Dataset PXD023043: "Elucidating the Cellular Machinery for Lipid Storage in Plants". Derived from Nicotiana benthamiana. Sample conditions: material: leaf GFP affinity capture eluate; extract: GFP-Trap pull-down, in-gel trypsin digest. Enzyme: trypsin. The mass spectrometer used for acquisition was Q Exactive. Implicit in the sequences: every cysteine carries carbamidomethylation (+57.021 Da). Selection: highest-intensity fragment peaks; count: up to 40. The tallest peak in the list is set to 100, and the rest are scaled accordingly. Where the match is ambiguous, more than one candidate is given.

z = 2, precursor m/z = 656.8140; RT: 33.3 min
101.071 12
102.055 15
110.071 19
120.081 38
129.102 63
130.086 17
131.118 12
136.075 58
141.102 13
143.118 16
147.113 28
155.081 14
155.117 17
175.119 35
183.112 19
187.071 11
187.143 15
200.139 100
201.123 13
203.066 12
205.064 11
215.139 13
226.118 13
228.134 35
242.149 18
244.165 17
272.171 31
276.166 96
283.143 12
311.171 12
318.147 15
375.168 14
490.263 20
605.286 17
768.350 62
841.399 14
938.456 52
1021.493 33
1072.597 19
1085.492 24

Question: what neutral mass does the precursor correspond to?
It comes to 1311.613 Da, via (m/z − 1.00728) × 2.

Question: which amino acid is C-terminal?
That is arginine (R).

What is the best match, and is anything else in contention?
NIM(+15.99)GIYDVDTR
Conf.: confident, 99%

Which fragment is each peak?
200.14 (a2), 276.17 (y2), 768.35 (y6), 136.08 (immonium Y), 938.46 (y8), 175.12 (y1), 228.13 (b2), 1021.49 (y9-CH4SO), 1085.49 (y9), 490.26 (y4), 605.29 (y5), 318.15 (int IM(+15.99)G), 375.17 (b3), 311.17 (b3-CH4SO), 205.06 (int M(+15.99)G)

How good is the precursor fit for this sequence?
m/z (calc) = 656.8137; error = +0.4 ppm.

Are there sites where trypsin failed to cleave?
Missed cleavages: none.

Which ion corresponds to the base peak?
m/z 200.139: a2, the first 2 residues (NI), charge 1+, minus CO.

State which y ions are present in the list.
y1, y2, y4, y5, y6, y8 and y9.